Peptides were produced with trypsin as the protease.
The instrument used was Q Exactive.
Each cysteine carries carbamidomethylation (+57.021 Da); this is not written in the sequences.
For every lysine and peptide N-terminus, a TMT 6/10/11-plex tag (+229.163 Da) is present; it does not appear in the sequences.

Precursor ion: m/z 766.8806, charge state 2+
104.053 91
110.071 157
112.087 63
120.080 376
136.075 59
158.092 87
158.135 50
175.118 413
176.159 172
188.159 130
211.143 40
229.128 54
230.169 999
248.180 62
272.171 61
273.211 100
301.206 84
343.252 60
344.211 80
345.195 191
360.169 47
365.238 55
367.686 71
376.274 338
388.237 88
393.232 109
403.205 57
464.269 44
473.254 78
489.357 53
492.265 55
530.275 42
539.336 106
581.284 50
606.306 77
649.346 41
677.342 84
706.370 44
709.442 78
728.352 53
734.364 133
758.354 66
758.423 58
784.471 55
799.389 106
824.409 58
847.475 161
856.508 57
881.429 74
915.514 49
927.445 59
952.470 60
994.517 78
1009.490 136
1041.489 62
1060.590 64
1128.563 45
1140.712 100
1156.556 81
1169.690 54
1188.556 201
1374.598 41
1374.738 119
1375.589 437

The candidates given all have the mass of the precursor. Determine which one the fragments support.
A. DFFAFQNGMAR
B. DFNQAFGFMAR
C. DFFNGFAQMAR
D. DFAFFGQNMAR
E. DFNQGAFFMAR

B, peptide DFNQAFGFMAR. Looking at matched b and y ions, we get 6 for A, 14 for B, 6 for C, 6 for D and 11 for E.

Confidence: very high
What each peak is:
imm(M) 104.05
imm(R-NH3) 112.09
imm(F) 120.08
y1-NH3 158.09
y1 175.12
y2-NH3 229.13
cleaved tag 230.17
b1 345.20
y3-NH3 360.17
a2 464.27
b2 492.27
y5 581.28
b3 606.31
a4 706.37
y6 728.35
b4 734.36
y7 799.39
y8 927.45
b6 952.47
b7 1009.49
y9 1041.49
a8 1128.56
b8 1156.56
y10 1188.56